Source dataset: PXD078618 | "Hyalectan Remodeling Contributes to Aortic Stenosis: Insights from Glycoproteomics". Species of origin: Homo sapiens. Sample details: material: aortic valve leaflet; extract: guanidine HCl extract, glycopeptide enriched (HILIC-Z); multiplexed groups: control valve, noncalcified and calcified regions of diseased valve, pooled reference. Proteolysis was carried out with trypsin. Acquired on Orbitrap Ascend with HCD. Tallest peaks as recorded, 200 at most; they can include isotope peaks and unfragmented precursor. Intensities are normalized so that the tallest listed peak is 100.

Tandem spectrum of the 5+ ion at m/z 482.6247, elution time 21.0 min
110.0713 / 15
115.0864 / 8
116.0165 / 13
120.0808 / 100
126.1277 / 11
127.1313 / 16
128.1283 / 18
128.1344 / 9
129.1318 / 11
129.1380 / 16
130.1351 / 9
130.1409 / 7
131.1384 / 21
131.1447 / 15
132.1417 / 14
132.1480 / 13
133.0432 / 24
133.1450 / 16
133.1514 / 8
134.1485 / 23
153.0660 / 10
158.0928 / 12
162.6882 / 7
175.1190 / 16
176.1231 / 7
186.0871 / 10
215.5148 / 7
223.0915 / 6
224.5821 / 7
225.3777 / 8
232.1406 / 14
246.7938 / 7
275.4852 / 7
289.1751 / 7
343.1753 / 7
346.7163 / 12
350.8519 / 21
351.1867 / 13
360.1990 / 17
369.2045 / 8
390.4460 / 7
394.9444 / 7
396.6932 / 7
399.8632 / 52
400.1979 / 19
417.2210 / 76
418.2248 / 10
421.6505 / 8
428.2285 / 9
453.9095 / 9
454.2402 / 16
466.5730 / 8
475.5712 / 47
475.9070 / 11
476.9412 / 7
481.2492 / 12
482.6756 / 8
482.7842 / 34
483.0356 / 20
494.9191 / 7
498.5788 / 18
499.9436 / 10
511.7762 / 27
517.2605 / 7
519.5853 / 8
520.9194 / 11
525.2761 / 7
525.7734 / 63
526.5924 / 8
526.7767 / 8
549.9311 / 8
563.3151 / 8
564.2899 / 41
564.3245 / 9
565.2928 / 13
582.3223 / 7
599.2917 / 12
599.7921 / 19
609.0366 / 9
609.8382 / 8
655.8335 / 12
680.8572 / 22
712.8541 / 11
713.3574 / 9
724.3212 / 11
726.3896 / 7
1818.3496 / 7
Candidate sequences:
- [TMTpro]-RHEEGHM[Oxidation]LNC[Carbamidomethyl]TC[Carbamidomethyl]FGQGR (near certain)
Mods: a TMTpro tag on the N-terminus, oxidation on M7, carbamidomethylation on C10 and carbamidomethylation on C12 | Formula: C91[13C]7H154N32[15N]2O31S3 | Mass error: +0.6 ppm | Explained intensity: 64% | From protein: Fibronectin (FN1, P02751) | Protein's organism: Homo sapiens | Measured neutral mass: 2408.087 Da | Order taken from the database: R1-H6, C10-T11
Marked peaks: y1 (175.1190); y2 (232.1406); y3 (360.1990); y4 (417.2210); y5 (564.2899); y6 (724.3212); b6++ (525.7734); b6+++ (350.8519); b7++ (599.2917); b7+++ (399.8632); b8++ (655.8335); b9++ (712.8541); b9+++ (475.5712); y1-NH3 (158.0928); y3-NH3 (343.1753); b6-NH3++ (517.2605); internal-GQ (186.0871); immonium H (110.0713); immonium F (120.0808); immonium C(cam) (133.0432); tag reporter (126.1277); tag reporter (127.1313); tag reporter (128.1283); tag reporter (128.1344); tag reporter (129.1318); tag reporter (129.1380); tag reporter (130.1351); tag reporter (130.1409); tag reporter (131.1384); tag reporter (131.1447); tag reporter (132.1417); tag reporter (132.1480); tag reporter (133.1450); tag reporter (133.1514); tag reporter (134.1485); b6+++ M+1 (351.1867); b7+++ M+1 (400.1979); y4 M+1 (418.2248); b9+++ M+1 (475.9070); y5 M+1 (565.2928); b9++ M+1 (713.3574)